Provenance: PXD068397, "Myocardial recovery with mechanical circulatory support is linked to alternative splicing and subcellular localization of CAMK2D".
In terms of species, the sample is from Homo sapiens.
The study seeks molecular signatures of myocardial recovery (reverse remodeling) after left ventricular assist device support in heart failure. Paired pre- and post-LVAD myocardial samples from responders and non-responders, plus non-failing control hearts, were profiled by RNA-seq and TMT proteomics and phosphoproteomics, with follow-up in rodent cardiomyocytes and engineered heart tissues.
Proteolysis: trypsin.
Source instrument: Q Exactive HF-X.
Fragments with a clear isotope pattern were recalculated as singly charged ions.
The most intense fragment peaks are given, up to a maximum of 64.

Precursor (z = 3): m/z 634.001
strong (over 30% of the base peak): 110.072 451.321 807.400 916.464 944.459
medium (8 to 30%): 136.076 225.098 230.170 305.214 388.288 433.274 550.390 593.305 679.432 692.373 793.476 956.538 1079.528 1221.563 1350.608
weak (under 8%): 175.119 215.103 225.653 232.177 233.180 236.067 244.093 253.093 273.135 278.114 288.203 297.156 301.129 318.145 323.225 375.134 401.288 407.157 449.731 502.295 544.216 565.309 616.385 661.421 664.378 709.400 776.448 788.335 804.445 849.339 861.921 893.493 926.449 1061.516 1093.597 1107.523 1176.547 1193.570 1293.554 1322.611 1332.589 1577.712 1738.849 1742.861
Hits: {"[TMTpro]-QC[Carbamidomethyl]VDHYNEVK[TMTpro]": "99%"}
Chemical formula: C70[13C]14H132N18[15N]4O25S
Explained intensity: 84%
Backbone bonds with an ion: 9 of 9
Protein: NADH dehydrogenase [ubiquinone] 1 alpha subcomplex subunit 10, mitochondrial (NDUFA10, O95299)
Measured neutral mass: 1898.981 Da
Annotated peaks:
m/z 451.32: y1
m/z 550.39: y2
m/z 679.43: y3
m/z 793.48: y4
m/z 956.54: y5
m/z 1093.60: y6
m/z 433.27: b1
m/z 593.31: b2
m/z 692.37: b3
m/z 807.40: b4
m/z 944.46: b5
m/z 1107.52: b6
m/z 1221.56: b7
m/z 1350.61: b8
m/z 661.42: y3-H2O
m/z 776.45: y4-NH3
m/z 926.45: b5-H2O
m/z 1332.59: b8-H2O
m/z 565.31: a2
m/z 664.38: a3
m/z 916.46: a5
m/z 1079.53: a6
m/z 1193.57: a7
m/z 1322.61: a8
m/z 215.10: int. VD
m/z 225.10: int. DH-CO
m/z 244.09: int. NE
m/z 253.09: int. DH
m/z 273.14: int. HY-CO
m/z 278.11: int. YN
m/z 301.13: int. HY
m/z 375.13: int. C[Carbamidomethyl]VD
m/z 407.16: int. YNE
m/z 544.22: int. HYNE
m/z 110.07: immonium H
m/z 136.08: immonium Y
m/z 305.21: cleaved tag